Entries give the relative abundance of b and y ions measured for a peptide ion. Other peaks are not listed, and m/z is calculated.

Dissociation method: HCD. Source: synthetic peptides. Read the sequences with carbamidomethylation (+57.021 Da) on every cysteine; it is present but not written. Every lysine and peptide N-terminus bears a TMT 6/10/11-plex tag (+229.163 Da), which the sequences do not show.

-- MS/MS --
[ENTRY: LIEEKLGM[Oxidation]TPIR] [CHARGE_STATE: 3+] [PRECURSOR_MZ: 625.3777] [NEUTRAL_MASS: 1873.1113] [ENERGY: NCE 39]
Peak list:
• 766.439 → 8 y11^2+,
• 745.439 → 8 b9^2+,
• 714.424 → 23 b4,
• 694.915 → 8 b8^2+,
• 621.397 → 38 b7^2+,
• 592.886 → 31 b6^2+,
• 585.381 → 31 b3,
• 536.344 → 38 b5^2+,
• 486.303 → 15 y4,
• 456.338 → 23 b2,
• 385.256 → 77 y3,
• 343.254 → 54 b1,
• 175.119 → 100 y1

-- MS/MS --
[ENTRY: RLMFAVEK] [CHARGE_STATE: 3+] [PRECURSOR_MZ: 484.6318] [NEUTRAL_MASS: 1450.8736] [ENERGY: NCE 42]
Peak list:
• 1076.612 → 5 b7,
• 947.570 → 6 b6,
• 848.501 → 20 b5,
• 822.492 → 11 y5,
• 777.464 → 11 b4,
• 675.424 → 23 y4,
• 630.396 → 12 b3,
• 604.387 → 38 y3,
• 538.810 → 8 b7^2+,
• 505.318 → 100 y2,
• 499.355 → 7 b2,
• 474.289 → 9 b6^2+,
• 424.754 → 41 b5^2+,
• 411.750 → 6 y5^2+,
• 389.236 → 23 b4^2+,
• 386.271 → 14 b1,
• 376.276 → 79 y1,
• 315.702 → 14 b3^2+,
• 250.181 → 10 b2^2+,
• 193.639 → 27 b1^2+

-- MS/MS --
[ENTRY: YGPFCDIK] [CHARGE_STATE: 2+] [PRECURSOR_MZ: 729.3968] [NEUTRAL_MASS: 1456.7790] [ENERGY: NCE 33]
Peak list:
• 1082.518 → 6 b7,
• 1065.560 → 29 y7,
• 1008.539 → 13 y6,
• 969.434 → 47 b6,
• 911.486 → 4 y5,
• 854.407 → 4 b5,
• 764.417 → 13 y4,
• 694.376 → 8 b4,
• 604.387 → 12 y3,
• 547.308 → 1 b3,
• 533.284 → 4 y7^2+,
• 504.773 → 3 y6^2+,
• 489.360 → 100 y2,
• 450.255 → 36 b2,
• 393.234 → 67 b1,
• 376.276 → 51 y1

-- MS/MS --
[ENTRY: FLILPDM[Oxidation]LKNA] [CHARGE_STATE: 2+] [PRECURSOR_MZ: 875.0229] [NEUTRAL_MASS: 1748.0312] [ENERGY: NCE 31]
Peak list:
• 1372.807 → 10 y10,
• 1259.723 → 13 y9,
• 1146.639 → 26 y8,
• 1075.606 → 2 b7,
• 1033.555 → 64 y7,
• 936.502 → 3 y6,
• 928.570 → 22 b6,
• 830.499 → 9 b10^2+,
• 821.475 → 16 y5,
• 773.478 → 11 b9^2+,
• 716.491 → 100 b4,
• 674.440 → 5 y4,
• 603.407 → 87 b3,
• 561.356 → 8 y3,
• 490.323 → 58 b2,
• 377.239 → 35 b1

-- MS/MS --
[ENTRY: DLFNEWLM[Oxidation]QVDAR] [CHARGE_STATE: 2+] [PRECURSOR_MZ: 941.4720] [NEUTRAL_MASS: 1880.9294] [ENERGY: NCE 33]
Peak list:
• 1636.788 → 1 b11,
• 1277.594 → 1 y10,
• 1147.599 → 7 b7,
• 1034.509 → 11 y8,
• 848.435 → 19 b5,
• 735.345 → 1 y6,
• 719.393 → 7 b4,
• 605.350 → 11 b3,
• 588.310 → 4 y5,
• 517.758 → 2 y8^2+,
• 460.251 → 2 y4,
• 458.281 → 15 b2,
• 361.183 → 5 y3,
• 345.197 → 28 b1,
• 246.156 → 100 y2,
• 175.119 → 12 y1

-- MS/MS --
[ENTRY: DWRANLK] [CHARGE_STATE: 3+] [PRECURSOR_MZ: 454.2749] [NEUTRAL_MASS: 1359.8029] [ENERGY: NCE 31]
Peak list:
• 674.440 → 7 y4,
• 531.276 → 4 b2,
• 508.814 → 100 y6^2+,
• 493.274 → 2 b6^2+,
• 489.360 → 7 y2,
• 436.732 → 2 b5^2+,
• 379.711 → 1 b4^2+,
• 376.276 → 15 y1,
• 345.197 → 46 b1,
• 344.192 → 8 b3^2+